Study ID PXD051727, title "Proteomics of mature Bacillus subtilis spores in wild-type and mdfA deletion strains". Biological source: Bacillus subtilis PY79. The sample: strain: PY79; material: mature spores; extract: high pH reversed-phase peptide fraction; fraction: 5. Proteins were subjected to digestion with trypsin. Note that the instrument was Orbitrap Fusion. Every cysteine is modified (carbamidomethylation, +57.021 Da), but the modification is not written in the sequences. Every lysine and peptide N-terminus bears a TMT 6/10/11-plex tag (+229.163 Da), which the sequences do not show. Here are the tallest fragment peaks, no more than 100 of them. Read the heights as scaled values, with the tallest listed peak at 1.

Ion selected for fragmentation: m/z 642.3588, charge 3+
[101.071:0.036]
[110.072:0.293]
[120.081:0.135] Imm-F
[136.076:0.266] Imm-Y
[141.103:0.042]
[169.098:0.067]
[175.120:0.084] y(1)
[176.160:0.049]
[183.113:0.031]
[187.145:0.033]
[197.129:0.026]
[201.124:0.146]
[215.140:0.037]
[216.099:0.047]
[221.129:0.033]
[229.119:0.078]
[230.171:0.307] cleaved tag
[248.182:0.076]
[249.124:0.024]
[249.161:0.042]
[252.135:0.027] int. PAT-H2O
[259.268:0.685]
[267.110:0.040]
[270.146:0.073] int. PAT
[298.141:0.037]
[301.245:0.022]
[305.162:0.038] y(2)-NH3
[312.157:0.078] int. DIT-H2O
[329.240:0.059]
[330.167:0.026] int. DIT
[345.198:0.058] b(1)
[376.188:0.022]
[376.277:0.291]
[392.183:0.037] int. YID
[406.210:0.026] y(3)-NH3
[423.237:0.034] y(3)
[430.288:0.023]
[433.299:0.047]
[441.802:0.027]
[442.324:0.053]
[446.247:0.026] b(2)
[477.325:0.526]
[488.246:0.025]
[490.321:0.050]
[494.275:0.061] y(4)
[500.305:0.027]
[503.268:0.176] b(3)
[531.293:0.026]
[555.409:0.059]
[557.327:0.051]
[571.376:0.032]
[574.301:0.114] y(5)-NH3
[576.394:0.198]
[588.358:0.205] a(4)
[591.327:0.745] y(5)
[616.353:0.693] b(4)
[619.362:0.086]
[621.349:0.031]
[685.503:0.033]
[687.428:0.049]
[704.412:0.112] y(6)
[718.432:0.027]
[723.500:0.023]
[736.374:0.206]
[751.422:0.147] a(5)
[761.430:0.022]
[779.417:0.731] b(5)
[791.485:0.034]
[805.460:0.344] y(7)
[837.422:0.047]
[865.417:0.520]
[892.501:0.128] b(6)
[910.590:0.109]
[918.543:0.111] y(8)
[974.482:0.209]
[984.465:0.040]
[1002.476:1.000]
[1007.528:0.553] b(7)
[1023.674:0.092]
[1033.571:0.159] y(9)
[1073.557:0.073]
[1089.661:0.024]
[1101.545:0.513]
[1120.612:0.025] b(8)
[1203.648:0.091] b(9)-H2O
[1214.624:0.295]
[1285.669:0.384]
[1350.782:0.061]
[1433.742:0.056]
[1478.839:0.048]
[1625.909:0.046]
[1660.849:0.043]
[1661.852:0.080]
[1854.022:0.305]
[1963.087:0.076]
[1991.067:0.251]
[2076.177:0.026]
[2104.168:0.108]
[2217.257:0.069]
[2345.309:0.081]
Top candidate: DTGLYIDITIPATFR
Conf.: 99%
Chemical formula: C86[13C]4H142N19[15N]O26; Theoretical neutral mass: 1924.0509 Da; Error: +1.9 ppm; Share of listed intensity explained: 40%; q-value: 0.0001; Source protein: Uncharacterized protein YpqA (ypqA, P50836); Residues: 59-73; Taxon: Bacillus subtilis; Measured neutral mass: 1924.055 Da; Order not shown by the fragments: T13-F14